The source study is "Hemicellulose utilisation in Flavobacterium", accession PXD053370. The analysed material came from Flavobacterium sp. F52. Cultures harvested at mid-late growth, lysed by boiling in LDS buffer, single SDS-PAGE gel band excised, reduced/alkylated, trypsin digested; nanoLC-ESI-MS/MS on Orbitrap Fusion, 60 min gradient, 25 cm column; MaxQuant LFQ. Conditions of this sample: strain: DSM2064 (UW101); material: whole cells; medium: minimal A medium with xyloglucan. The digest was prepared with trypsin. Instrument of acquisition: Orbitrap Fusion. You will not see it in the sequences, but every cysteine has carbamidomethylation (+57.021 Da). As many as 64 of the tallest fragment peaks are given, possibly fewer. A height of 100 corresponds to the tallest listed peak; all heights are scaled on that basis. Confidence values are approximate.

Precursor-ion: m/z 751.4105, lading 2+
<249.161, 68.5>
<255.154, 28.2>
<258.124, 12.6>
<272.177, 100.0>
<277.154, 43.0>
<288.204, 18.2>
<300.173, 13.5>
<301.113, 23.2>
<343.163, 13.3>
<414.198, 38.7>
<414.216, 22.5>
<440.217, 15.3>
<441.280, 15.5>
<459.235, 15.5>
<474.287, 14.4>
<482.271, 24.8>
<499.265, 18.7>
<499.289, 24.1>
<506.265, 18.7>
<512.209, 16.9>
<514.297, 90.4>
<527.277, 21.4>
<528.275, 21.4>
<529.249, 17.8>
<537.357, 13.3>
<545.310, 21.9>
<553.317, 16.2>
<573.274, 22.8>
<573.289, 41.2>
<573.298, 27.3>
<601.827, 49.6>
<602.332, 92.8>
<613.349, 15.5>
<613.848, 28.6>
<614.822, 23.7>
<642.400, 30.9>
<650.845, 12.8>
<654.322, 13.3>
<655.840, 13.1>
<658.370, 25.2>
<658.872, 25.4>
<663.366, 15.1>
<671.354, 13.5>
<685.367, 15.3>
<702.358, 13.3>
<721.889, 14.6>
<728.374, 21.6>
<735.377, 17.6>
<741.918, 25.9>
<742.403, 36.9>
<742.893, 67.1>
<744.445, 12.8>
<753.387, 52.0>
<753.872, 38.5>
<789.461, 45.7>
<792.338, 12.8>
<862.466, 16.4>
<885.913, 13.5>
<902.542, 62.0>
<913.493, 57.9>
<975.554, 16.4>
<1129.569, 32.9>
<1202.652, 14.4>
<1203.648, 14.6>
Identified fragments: 288.204 y2 +IR, 514.297 y4 +PE, 642.400 y5 +K, 789.461 y6 +F, 902.542 y7 +L, 1202.652 y10 +NDA, 601.827 y10(2+), 658.370 y11(2+) +I, 300.173 b2 +WI, 414.216 b3 +N, 529.249 b4 +D, 512.209 b4-NH3, 655.840 b11-NH3(2+), 272.177 a2, 742.403 prec-H2O(2+), 742.893 prec-NH3(2+), 301.113 NDA internal, 343.163 IND internal, 414.198 INDA internal, 658.872 y11(2+) isotope, 1203.648 y10 isotope
Candidate sequences:
1. WINDALFKPEIR (confidence 99%)
Elemental formula: C71H108N18O18; Backbone bonds with an ion: 9 of 11; Measured neutral mass: 1500.806 Da